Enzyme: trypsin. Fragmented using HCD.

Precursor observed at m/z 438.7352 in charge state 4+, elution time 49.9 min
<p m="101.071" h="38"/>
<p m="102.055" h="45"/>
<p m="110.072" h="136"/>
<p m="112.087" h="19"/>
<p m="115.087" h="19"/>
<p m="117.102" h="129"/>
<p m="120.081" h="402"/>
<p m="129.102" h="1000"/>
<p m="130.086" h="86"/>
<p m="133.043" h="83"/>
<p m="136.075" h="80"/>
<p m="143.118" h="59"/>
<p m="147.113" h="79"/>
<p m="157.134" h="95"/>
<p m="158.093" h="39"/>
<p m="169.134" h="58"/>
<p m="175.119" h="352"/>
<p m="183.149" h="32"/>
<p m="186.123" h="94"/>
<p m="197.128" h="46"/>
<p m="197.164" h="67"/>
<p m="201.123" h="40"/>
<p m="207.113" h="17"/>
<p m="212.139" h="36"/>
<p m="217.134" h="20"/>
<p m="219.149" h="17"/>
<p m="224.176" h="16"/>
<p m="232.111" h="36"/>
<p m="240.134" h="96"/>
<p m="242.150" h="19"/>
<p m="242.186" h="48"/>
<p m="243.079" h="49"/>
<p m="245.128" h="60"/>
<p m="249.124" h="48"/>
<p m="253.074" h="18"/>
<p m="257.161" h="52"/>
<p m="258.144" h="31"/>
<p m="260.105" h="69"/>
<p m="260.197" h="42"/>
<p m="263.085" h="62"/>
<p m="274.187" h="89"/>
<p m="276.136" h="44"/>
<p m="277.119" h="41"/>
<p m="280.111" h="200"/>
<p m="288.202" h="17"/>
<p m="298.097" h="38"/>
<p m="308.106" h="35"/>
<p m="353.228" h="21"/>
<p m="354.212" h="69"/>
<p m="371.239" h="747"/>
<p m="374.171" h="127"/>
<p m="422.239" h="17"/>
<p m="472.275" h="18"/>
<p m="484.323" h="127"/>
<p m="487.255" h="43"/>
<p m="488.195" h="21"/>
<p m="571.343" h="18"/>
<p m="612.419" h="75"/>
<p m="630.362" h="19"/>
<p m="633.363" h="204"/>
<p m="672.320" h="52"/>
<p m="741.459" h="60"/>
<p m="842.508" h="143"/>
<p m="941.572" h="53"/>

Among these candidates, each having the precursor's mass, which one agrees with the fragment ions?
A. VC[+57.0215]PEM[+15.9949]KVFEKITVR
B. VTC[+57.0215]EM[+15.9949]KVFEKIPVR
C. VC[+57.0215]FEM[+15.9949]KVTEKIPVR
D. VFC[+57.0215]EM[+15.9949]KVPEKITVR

Option C, VC[+57.0215]FEM[+15.9949]KVTEKIPVR.

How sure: 99%
Labelled peaks: 102.055 imm. E, 112.087 imm. R-NH3, 120.081 imm. F, 133.043 imm. C(cam), 158.093 y1-NH3, 169.134 internal PV-CO, 175.119 y1, 186.123 y3++, 197.128 internal PV, 201.123 internal VT, 232.111 a2, 240.134 internal EK-H2O, 242.186 internal KI, 249.124 internal FE-CO, 257.161 y2-NH3, 258.144 internal EK, 260.105 b2, 274.187 y2, 276.136 internal M[+15.9949]K, 277.119 internal FE, 280.111 internal C[+57.0215]F-CO, 308.106 internal C[+57.0215]F, 353.228 y3-H2O, 354.212 y3-NH3, 371.239 y3, 472.275 internal TEKI, 484.323 y4, 612.419 y5, 741.459 y6, 842.508 y7, 941.572 y8